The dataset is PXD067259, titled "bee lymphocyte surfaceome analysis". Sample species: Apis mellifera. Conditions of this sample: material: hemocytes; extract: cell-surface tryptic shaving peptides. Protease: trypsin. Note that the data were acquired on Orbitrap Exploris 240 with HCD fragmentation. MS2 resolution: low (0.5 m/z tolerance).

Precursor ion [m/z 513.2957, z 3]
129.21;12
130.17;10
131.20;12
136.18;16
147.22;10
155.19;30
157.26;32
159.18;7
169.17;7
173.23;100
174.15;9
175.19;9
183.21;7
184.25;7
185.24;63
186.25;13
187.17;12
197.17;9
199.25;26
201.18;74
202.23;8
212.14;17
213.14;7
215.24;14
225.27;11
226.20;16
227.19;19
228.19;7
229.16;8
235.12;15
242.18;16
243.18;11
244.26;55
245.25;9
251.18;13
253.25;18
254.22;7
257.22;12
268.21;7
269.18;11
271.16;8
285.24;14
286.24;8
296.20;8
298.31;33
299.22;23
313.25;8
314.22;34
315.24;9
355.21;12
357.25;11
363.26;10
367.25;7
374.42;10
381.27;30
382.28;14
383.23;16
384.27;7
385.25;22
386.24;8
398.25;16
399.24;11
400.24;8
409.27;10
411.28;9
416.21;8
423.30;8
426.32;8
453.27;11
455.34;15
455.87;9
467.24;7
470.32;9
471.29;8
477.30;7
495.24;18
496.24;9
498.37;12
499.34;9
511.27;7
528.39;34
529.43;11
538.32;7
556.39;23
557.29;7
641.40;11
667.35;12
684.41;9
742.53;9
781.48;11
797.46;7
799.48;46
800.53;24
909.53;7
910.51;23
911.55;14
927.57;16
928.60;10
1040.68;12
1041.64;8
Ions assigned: y1 +K at 147.22; y2 +P at 244.26; y3 +H at 381.27; y4 +F at 528.39; y5 +L at 641.40; y6 +T at 742.53; y7 +G at 799.48; y8 +Q at 927.57; y9 +L at 1040.68; b2 +AE at 201.18; b3 +L at 314.22; b4 +A at 385.25; b5 +L at 498.37; y2-H2O at 226.20; y2-NH3 at 227.19; y3-H2O at 363.26; y4-NH3 at 511.27; y8-H2O at 909.53; b2-H2O at 183.21; b3-H2O at 296.20; b4-H2O at 367.25; a2 at 173.23; a4 at 357.25; a5 at 470.32; b4 isotope at 386.24; y4 isotope at 529.43; y7 isotope at 800.53; y8 isotope at 928.60; y9 isotope at 1041.64
Ranked matches:
1. AELALLQGTLFHPK [very high, 99%]
Chemical formula: C72H116N18O19; Precursor mass error: -0.7 ppm; Matched intensity: 41%; Bond coverage: 12 of 13; From protein: Enoyl-CoA delta isomerase 1, mitochondrial (LOC552000, A0A7M7R9Y8); Protein positions: 179-192; Taxon: Apis mellifera; Neutral mass: 1536.865 Da; Residues the ladder does not order: A1-E2